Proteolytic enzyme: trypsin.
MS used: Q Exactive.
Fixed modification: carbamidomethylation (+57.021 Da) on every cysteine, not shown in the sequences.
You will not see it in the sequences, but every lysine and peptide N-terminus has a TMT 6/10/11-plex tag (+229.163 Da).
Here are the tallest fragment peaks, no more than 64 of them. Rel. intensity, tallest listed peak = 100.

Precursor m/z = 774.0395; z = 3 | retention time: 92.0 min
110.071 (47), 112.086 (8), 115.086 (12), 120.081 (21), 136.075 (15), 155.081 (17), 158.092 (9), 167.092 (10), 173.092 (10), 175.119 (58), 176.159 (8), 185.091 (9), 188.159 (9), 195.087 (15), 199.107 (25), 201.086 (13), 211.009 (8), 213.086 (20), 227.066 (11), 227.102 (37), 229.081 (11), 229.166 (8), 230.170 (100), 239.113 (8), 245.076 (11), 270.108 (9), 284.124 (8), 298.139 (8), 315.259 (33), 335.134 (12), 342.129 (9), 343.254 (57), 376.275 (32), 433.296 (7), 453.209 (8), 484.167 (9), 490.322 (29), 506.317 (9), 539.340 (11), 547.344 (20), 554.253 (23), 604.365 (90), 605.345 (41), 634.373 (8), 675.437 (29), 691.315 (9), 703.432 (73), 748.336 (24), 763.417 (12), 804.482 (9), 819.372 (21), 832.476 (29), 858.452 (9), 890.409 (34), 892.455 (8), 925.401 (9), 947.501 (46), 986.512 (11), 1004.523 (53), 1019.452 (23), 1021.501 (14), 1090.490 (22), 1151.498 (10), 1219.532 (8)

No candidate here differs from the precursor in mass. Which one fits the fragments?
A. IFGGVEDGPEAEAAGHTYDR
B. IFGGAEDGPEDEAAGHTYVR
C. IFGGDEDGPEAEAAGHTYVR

Candidate A, IFGGVEDGPEAEAAGHTYDR. Matched b and y ions: 18 for A, 5 for B and 5 for C.

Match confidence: 0.99
Fragment matches: 110.07 [imm H], 112.09 [imm R-NH3], 120.08 [imm F], 136.08 [imm Y], 155.08 [internal-GP], 158.09 [y1-NH3], 167.09 [internal-GH-CO], 173.09 [internal-EA-CO], 175.12 [y1], 195.09 [internal-GH], 199.11 [internal-PE-CO], 201.09 [internal-EA], 227.07 [internal-ED-H2O], 227.10 [internal-PE], 230.17 [intact tag], 239.11 [internal-HT], 245.08 [internal-ED], 270.11 [internal-DGP], 284.12 [internal-GPE], 298.14 [internal-PEA], 315.26 [a1], 343.25 [b1], 453.21 [y3], 490.32 [b2], 547.34 [b3], 554.25 [y4], 604.37 [b4], 675.44 [a5], 691.32 [y5], 703.43 [b5], 748.34 [y6], 804.48 [a6], 819.37 [y7], 832.48 [b6], 890.41 [y8], 947.50 [b7], 986.51 [b8-H2O], 1004.52 [b8], 1019.45 [y9], 1090.49 [y10], 1219.53 [y11]